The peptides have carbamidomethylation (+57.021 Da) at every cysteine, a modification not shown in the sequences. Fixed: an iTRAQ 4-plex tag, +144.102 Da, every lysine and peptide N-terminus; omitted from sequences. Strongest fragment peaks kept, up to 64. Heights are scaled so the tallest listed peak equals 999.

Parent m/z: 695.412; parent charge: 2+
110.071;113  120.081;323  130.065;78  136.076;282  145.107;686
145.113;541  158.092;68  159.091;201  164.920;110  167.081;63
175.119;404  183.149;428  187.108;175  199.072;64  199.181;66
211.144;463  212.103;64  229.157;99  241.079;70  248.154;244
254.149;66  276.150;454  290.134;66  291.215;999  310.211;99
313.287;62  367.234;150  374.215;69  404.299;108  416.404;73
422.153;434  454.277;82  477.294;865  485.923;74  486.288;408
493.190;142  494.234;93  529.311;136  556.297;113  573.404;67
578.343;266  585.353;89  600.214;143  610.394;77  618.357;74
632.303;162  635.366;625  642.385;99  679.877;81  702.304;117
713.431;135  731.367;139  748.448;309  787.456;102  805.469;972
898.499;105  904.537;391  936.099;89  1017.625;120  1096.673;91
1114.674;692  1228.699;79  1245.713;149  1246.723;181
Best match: MPLVGLGTWK
Confidence: 50%
Other contenders: MPIVGLGTWK, 50%
Observed mass: 1388.809 Da
Labelled peaks, taking the likeliest candidate: 159.09: W immonium, 183.15: int. PL-CO, 211.14: int. PL, 248.15: a(1), 276.15: b(1), 291.22: y(1), 310.21: int. PLV, 367.23: int. PLVG, 477.29: y(2), 486.29: b(3), 578.34: y(3), 585.35: b(4), 635.37: y(4), 748.45: y(5), 787.46: y(6)-H2O, 805.47: y(6), 904.54: y(7), 1017.63: y(8), 1096.67: y(9)-H2O, 1114.67: y(9)

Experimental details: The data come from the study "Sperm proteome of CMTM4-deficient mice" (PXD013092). The sample material stems from Mus musculus. Conditions of this sample: material: sperm; itraq mix: Cmtm4 knockout and wild type. Proteins were proteolysed with trypsin. Spectra from Q Exactive.